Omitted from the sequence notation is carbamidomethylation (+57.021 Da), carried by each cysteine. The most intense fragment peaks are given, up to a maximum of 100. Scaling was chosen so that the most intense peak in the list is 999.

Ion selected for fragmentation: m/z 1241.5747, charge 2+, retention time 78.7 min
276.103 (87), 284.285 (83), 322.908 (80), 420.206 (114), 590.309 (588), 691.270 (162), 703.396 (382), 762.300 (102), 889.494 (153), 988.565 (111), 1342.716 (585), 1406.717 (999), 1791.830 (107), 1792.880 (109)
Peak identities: 420.206 -> y4, 590.309 -> y6, 703.396 -> y7, 889.494 -> y9, 988.565 -> y10, 1406.717 -> y14, 691.270 -> b7, 762.300 -> b8, 1342.716 -> y14-64
Possible peptides:
  GESM(+15.99)QAAADAQPSSM(+15.99)VSVIGLDSAK (confidence 0.90)
Mods: oxidation on M4 and oxidation on M15; Monoisotopic mass: 2481.1363 Da; Protein: Malonyl-CoA:ACP transacylase (MAT) domain-containing protein (CHLRE_14g621650v5, A0A2K3CY26); Neutral mass: 2481.135 Da

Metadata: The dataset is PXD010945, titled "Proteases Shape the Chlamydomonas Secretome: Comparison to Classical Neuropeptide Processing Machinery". The sample analysed here came from Chlamydomonas reinhardtii. Experimental condition: material: soluble secretome of mating gametes; extract: SDS-PAGE gel slice, tryptic digest. The protease used was trypsin. What were the spectra measured on? Orbitrap Fusion.